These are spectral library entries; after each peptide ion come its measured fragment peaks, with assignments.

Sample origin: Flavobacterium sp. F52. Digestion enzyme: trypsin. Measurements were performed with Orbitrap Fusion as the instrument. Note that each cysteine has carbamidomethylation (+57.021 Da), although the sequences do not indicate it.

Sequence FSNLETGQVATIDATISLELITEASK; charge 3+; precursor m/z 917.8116
260.13 (16)
284.16 (17)
287.10 (11)
288.12 (11)
291.10 (15)
323.19 (11)
391.24 (11)
401.21 (11)
415.12 (15)
416.21 (15) [y4-H2O]
434.22 (22) [y4]
434.24 (18) [a4]
435.27 (11)
447.19 (44)
462.24 (24) [b4]
481.25 (13)
521.28 (11)
528.24 (11)
530.19 (23)
533.27 (11)
535.27 (63) [y5]
540.28 (19)
544.31 (25)
555.26 (10)
563.29 (22)
566.26 (14)
567.26 (12)
574.79 (14)
591.27 (58) [b5]
593.31 (18)
602.23 (11)
631.33 (27) [y6-NH3]
643.28 (16)
645.28 (13)
648.35 (82) [y6]
653.29 (12)
655.38 (21)
658.30 (18)
666.33 (17)
680.80 (12)
688.83 (15)
688.85 (15)
689.34 (20)
692.33 (30) [b6]
702.37 (14)
711.90 (11)
724.36 (25)
732.33 (12)
732.38 (13)
738.86 (23)
743.37 (11)
755.39 (26)
757.36 (27)
761.43 (82) [y7]
765.42 (11)
765.88 (26)
766.37 (41)
774.88 (52)
776.89 (16)
788.42 (26)
797.39 (11)
822.42 (20)
822.92 (29)
829.40 (13)
832.34 (11)
834.50 (12)
838.77 (11)
857.42 (11)
866.43 (19)
872.47 (16) [y8-H2O]
875.94 (12)
877.40 (15) [b8]
878.40 (16)
880.33 (13)
880.35 (18)
890.48 (81) [y8]
900.46 (26)
908.12 (19)
909.49 (13)
919.48 (15)
919.52 (30)
920.04 (37)
920.46 (24)
969.48 (15)
976.47 (16) [b9]
996.49 (22)
1003.56 (47) [y9]
1005.49 (11)
1021.78 (11)
1030.51 (12)
1047.52 (11)
1048.51 (20)
1078.59 (21)
1082.57 (16)
1090.60 (100) [y10]
1106.59 (12)
1109.58 (13)
1122.28 (12)
1130.54 (24) [b11-H2O]
1203.69 (13) [y11]
Match probability: 99%

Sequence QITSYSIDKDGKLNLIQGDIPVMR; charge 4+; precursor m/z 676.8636
308.16 (10)
325.19 (9) [b3-H2O]
326.17 (7) [b3-NH3]
334.14 (9)
356.18 (7)
377.18 (7)
395.19 (8)
401.23 (7)
405.23 (11) [y3]
439.19 (6)
502.28 (100) [y4]
514.78 (10) [y9++]
538.95 (7)
544.29 (8)
547.96 (15)
548.28 (11)
553.63 (24)
575.99 (6)
576.32 (8)
581.99 (9)
582.32 (29)
588.32 (8)
591.33 (7)
596.32 (8)
599.67 (12) [y16+++]
615.36 (31) [y5]
617.37 (14)
626.82 (6)
634.01 (18)
639.99 (9)
644.30 (9)
653.37 (6)
653.82 (7)
657.35 (12)
662.31 (18) [b6-H2O]
668.11 (7)
668.36 (6)
671.01 (7)
672.33 (8)
672.37 (6) [parent-H2O++++]
672.61 (26) [parent-NH3++++]
672.82 (8)
672.86 (25) [parent-NH3++++ iso1]
691.36 (11)
699.71 (7)
708.36 (7)
716.39 (6)
717.37 (11)
718.88 (13)
728.38 (9)
730.39 (18) [y6]
737.39 (7)
738.38 (9)
743.90 (8)
760.92 (11)
768.34 (7)
769.45 (9)
773.90 (18) [b14-NH3++]
774.92 (10)
775.40 (9) [b7-H2O]
776.39 (10) [b7-NH3]
777.07 (7)
780.90 (6)
783.40 (7)
787.41 (65) [y7]
788.09 (8) [y21+++]
791.06 (10)
793.39 (6)
795.90 (6)
797.89 (7)
798.93 (13)
799.42 (10)
807.44 (8)
808.43 (11)
816.43 (10)
821.43 (13)
821.77 (23) [y22+++]
830.44 (18) [b15-NH3++]
834.95 (7) [y15++]
837.94 (17)
859.48 (7) [y23+++]
864.48 (11)
873.47 (8)
887.45 (12)
887.48 (16)
890.42 (6) [b8-H2O]
896.47 (6)
898.43 (16) [y8-NH3]
899.00 (10) [y16++]
902.96 (7)
915.47 (74) [y8]
924.97 (8)
951.00 (6) [b17-NH3++]
957.02 (15)
972.54 (9)
997.56 (10)
1014.07 (9)
1028.56 (7) [y9]
1037.03 (9) [b19-NH3++]
1037.53 (18) [b19-NH3++ iso1]
Match probability: 99%

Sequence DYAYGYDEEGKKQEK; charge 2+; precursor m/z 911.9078
251.11 (17) [a2]
259.09 (22)
279.10 (16) [b2]
287.09 (9)
296.13 (8)
301.13 (4)
350.13 (16) [b3]
398.16 (16)
409.24 (8)
414.17 (10)
429.26 (11)
442.18 (4)
444.79 (11)
454.16 (8)
469.20 (17)
497.20 (8)
532.31 (25) [y4]
550.29 (23)
564.79 (8)
569.23 (22)
570.21 (44) [b5]
590.33 (8)
599.29 (15)
606.26 (8)
625.27 (16)
627.30 (11) [y10++]
629.21 (9)
646.25 (14) [b11++]
651.22 (8)
655.81 (4) [y11++]
656.31 (5) [y11++ iso1]
656.83 (4)
660.40 (8) [y5]
661.35 (10)
669.29 (8)
673.30 (20)
690.23 (10)
694.33 (9)
705.28 (4) [a6]
716.26 (4)
717.42 (7) [y6]
719.47 (4)
733.28 (26) [b6]
737.34 (18) [y12++]
737.84 (44)
750.81 (9)
757.28 (4)
760.34 (7)
761.31 (8)
772.37 (10)
772.86 (54) [y13++]
773.88 (17)
784.46 (14)
786.86 (10)
788.33 (4)
796.38 (7)
801.39 (4)
812.44 (13)
814.59 (4)
829.40 (12)
838.85 (18) [b14++]
839.37 (12)
844.87 (4)
846.47 (9) [y7]
847.86 (23)
848.39 (18)
849.30 (14)
849.92 (12)
853.89 (14)
854.40 (16) [y14++]
857.90 (8)
868.48 (8)
872.90 (12)
876.41 (10)
881.40 (9)
882.48 (16)
884.45 (7)
885.46 (7)
893.45 (16)
893.90 (13)
894.51 (24)
896.46 (11)
902.90 (100) [parent-H2O++]
904.46 (8)
904.88 (7)
904.95 (4)
907.42 (8)
913.59 (12)
914.09 (25)
914.39 (86)
914.52 (35)
914.53 (24)
923.13 (4)
929.44 (5)
958.49 (4) [y8-NH3]
1049.45 (11)
1090.56 (18)
1107.41 (4)
1164.41 (4)
1310.63 (4) [y11]
Match probability: 99%

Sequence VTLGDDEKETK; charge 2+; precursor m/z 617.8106
201.13 (1)
248.16 (4) [y2]
249.17 (2)
286.14 (2) [int LGD]
286.14 (3)
296.20 (9) [b3-H2O]
308.20 (1)
318.13 (1)
344.14 (2)
353.22 (1) [b4-H2O]
359.19 (6) [y3-H2O]
371.23 (2) [b4]
377.20 (4) [y3]
387.18 (3) [int EKE]
399.11 (4)
401.16 (3)
417.12 (3) [int GDDE]
432.70 (2) [y7++]
452.21 (2)
461.21 (13) [y8++]
469.28 (1)
475.26 (3)
484.20 (1)
487.28 (1) [y4-H2O]
488.19 (1)
498.19 (1)
504.77 (5)
505.30 (15) [y4]
506.24 (2)
508.75 (4) [y9-H2O++]
509.24 (1) [y9-NH3++]
509.74 (2)
517.75 (52) [y9++]
525.79 (2)
527.21 (3)
528.74 (2)
530.20 (3)
536.27 (1)
542.26 (1)
543.75 (1)
545.22 (1)
546.26 (3)
550.77 (2)
551.25 (3)
555.27 (2)
559.27 (6) [y10-H2O++]
568.20 (2)
568.28 (50) [y10++]
573.27 (3)
573.77 (3)
587.23 (1)
590.80 (1)
599.80 (3)
600.30 (3)
601.28 (2) [b6]
608.80 (11) [parent-H2O++]
609.31 (6)
609.81 (8)
634.34 (12) [y5]
646.26 (2)
656.25 (2)
658.30 (2)
674.26 (8)
712.32 (3) [b7-H2O]
713.34 (1)
730.32 (1) [b7]
731.35 (2) [y6-H2O]
734.34 (2)
749.37 (18) [y6]
759.35 (2)
769.33 (2)
775.31 (5)
787.35 (13)
817.38 (1)
835.41 (1)
846.38 (2) [y7-H2O]
860.41 (1)
860.43 (1)
864.39 (18) [y7]
870.38 (2)
888.39 (8)
893.49 (1)
898.37 (1)
903.41 (5) [y8-H2O]
905.41 (2)
906.40 (2)
921.41 (100) [y8]
949.52 (2)
949.57 (2)
950.43 (1)
962.45 (4)
987.47 (3) [b9]
988.48 (3)
989.43 (1)
1016.48 (2) [y9-H2O]
1017.49 (3) [y9-H2O iso1]
1034.49 (56) [y9]
1101.50 (1)
1117.53 (1) [y10-H2O]
1135.55 (10) [y10]
Match probability: 99%